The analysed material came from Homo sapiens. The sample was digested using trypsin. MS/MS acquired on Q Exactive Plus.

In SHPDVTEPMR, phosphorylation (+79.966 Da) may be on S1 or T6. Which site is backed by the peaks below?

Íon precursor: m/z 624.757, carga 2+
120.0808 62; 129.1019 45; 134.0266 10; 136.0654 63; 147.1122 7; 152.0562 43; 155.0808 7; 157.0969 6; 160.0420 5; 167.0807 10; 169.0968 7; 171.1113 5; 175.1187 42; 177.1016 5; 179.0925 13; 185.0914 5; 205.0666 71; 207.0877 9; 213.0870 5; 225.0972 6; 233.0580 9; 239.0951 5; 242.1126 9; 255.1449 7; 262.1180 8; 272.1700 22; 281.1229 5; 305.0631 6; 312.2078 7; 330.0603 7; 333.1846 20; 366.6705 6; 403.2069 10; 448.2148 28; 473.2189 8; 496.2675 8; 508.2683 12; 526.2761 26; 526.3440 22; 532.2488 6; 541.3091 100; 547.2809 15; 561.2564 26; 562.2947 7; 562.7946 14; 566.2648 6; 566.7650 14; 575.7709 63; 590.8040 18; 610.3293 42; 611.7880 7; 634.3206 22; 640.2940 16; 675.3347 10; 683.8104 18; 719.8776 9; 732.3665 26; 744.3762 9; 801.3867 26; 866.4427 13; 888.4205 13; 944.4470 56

S1 carries the modification: S[Phospho]HPDVTEPMR. Checked against b2 at 305.0631, y6 at 732.3665 and y8 at 944.4470: S1 fits, no fit for T6.

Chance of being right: 95%
Fragment annotation: y1 = 175.1187, b2-H3PO4 = 207.0877, b2 = 305.0631, y3 = 403.2069, y4 = 532.2488, p-H3PO4++ = 575.7709, y6 = 732.3665, y8 = 944.4470